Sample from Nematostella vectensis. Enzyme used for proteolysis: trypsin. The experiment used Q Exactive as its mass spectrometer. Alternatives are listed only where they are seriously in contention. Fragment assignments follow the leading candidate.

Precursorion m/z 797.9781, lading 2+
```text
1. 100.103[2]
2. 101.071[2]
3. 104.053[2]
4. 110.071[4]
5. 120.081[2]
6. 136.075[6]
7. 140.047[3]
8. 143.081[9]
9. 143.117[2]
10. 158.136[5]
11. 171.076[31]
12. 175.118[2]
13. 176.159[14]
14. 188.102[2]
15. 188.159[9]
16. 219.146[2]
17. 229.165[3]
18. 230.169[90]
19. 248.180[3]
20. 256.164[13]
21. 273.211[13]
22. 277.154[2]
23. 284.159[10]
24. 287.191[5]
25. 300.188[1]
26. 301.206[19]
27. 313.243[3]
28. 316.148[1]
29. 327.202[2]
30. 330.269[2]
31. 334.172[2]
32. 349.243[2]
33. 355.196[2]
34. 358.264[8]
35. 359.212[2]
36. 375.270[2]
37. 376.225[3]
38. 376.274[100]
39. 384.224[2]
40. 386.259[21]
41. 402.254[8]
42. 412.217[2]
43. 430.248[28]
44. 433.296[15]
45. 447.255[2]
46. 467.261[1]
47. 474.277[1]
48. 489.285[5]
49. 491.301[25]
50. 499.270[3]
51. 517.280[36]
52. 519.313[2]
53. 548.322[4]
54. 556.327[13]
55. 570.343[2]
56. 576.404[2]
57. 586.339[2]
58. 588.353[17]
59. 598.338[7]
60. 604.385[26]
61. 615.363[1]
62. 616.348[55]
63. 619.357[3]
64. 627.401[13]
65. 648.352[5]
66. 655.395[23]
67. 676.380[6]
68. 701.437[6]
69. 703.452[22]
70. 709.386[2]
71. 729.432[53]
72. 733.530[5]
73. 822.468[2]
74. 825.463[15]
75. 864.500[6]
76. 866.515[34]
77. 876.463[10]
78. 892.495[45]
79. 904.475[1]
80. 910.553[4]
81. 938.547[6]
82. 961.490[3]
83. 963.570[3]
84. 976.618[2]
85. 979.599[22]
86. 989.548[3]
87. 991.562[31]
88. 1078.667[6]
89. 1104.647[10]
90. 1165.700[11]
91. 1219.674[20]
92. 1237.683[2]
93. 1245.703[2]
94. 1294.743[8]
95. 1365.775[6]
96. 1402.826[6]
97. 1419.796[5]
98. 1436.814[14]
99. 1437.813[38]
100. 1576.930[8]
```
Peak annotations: 376.274 = y1 | 491.301 = y2 | 604.385 = y3 | 703.452 = y4 | 866.515 = y5 | 979.599 = y6 | 1078.667 = y7 | 1165.700 = y8 | 1294.743 = y9 | 301.206 = b1 | 430.248 = b2 | 517.280 = b3 | 616.348 = b4 | 729.432 = b5 | 892.495 = b6 | 991.562 = b7 | 1104.647 = b8 | 1219.674 = b9 | 358.264 = y1-18 | 474.277 = y2-17 | 499.270 = b3-18 | 598.338 = b4-18 | 273.211 = a1 | 402.254 = a2 | 489.285 = a3 | 588.353 = a4 | 701.437 = a5 | 864.500 = a6 | 963.570 = a7 | 277.154 = int. IY | 300.188 = int. SVI | 316.148 = int. ESV | 136.075 = imm. Y | 230.169 = whole tag
Putative IDs:
* (tmt)-AESVIYVIDK(tmt), 0.99
Molecular formula: C68[13C]8H125N13[15N]2O21
Calculated monoisotopic mass: 1593.9384 Da
Explained intensity: 65%
Backbone bonds with an ion: 9 of 9